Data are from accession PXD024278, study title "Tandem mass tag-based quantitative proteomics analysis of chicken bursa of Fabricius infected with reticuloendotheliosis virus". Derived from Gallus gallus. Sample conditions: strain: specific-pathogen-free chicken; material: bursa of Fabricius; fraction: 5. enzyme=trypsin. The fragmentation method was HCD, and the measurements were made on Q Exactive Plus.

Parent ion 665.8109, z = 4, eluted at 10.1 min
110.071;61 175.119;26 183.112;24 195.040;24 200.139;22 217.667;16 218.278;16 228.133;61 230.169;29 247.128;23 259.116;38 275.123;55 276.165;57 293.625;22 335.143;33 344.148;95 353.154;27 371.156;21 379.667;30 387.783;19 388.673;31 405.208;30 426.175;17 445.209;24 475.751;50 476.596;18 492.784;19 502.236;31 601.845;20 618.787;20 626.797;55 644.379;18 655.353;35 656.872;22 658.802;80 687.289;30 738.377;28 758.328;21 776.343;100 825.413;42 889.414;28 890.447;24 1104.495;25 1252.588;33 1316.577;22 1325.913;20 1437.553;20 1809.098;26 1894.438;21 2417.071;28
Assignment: HHNQSTAINLNNPDSQSM(+15.99)HLETR
Estimated confidence: almost certain
PTMs: oxidation on M18
Formula: C107H170N38O40S
Precursor mass error: -0.5 ppm
Share of listed intensity explained: 69%
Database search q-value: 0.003
Source protein: Eukaryotic translation initiation factor 3 subunit A (EIF3A, A0A8V0XE72)
Residues: 211-233
Protein's organism: Gallus gallus
Fragment matches:
- 110.07: immonium H
- 175.12: y1
- 200.14: internal-IN-28
- 228.13: internal-IN
- 247.13: a2
- 259.12: b4^2+
- 275.12: b2
- 276.17: y2
- 293.63: b5-18^2+
- 344.15: b6-18^2+
- 353.15: b6^2+
- 371.16: b3-18
- 379.67: b7-18^2+
- 388.67: b7^2+
- 405.21: y3
- 445.21: b8^2+
- 502.24: b9^2+
- 626.80: y11-64^2+
- 655.35: y5
- 658.80: y11^2+
- 687.29: b6-18
- 758.33: b7-18
- 776.34: b7
- 825.41: y7-64
- 889.41: b8
- 1104.50: y9
- 1252.59: y11-64
- 1316.58: y11